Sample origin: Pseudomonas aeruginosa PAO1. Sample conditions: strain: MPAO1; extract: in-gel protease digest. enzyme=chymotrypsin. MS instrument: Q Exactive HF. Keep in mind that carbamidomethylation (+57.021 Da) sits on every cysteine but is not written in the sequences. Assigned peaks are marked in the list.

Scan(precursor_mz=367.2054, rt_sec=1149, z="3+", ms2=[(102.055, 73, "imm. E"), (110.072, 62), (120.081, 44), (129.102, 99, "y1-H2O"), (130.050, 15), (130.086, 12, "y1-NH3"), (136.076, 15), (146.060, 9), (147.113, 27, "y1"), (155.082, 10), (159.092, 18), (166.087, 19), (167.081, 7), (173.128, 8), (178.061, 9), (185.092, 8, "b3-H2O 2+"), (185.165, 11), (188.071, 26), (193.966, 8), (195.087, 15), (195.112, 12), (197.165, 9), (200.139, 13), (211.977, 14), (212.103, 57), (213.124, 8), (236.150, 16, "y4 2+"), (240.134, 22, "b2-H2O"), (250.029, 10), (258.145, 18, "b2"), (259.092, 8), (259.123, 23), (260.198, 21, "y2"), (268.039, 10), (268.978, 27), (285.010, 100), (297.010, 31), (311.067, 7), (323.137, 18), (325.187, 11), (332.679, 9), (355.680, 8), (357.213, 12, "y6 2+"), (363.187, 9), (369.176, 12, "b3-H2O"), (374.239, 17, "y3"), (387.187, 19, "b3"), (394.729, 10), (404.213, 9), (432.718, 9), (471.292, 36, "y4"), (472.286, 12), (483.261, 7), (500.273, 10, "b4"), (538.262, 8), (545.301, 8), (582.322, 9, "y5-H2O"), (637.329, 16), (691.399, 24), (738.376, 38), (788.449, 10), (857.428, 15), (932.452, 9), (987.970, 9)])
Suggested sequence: KEEIEPNLK, probability 99%
PTMs: none
Error: +2.1 ppm
Matched intensity: 33%
Cleavages seen: 7 of 8
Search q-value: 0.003
Organism: Pseudomonas aeruginosa
Neutral mass: 1098.594 Da
Termini: one end was not made by the enzyme